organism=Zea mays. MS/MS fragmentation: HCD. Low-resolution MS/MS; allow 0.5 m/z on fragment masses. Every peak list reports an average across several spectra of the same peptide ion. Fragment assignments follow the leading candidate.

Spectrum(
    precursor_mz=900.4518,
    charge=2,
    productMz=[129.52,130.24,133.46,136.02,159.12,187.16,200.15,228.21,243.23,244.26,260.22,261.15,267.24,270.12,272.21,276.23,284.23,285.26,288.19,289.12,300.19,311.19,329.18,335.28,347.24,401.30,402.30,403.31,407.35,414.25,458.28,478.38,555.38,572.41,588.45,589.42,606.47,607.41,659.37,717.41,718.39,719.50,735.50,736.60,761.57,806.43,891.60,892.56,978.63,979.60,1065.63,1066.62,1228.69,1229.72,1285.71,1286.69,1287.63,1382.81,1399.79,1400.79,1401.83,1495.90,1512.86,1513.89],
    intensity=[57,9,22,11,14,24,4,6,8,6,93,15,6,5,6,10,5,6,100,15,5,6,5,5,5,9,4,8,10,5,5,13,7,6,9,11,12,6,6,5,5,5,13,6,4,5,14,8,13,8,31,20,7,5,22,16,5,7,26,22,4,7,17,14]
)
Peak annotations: {"b2": 288.19, "a2 or y2": 260.22, "y10": 1065.63, "y13": 1399.79, "y12": 1285.71, "y13 13C": 1400.79, "y10 13C": 1066.62, "y14": 1512.86, "y12 13C": 1286.69, "y14 13C": 1513.89, "y8": 891.60, "imm(W)": 159.12, "y6 or b6": 735.50, "y9": 978.63, "y4": 478.38, "y5": 606.47, "imm(Y)": 136.02, "y5-17": 589.42, "y3": 407.35, "b3": 401.30, "y5-18": 588.45, "y9 13C": 979.60, "y8 13C": 892.56, "y2-17": 243.23, "b5-17": 555.38, "y11": 1228.69, "y14-17": 1495.90, "y13-17": 1382.81, "b5": 572.41, "y5 13C": 607.41, "y11 13C": 1229.72, "b2-18": 270.12}
Peptide call: TWLNGYSSGVEQAFKL
Estimated probability: 0.99
Molecular formula: C83H122N20O25; Backbone bonds with an ion: 10 of 15; From protein: Sucrose-phosphatase 1 (SPP1, Q9FQ11); Protein positions: 408-423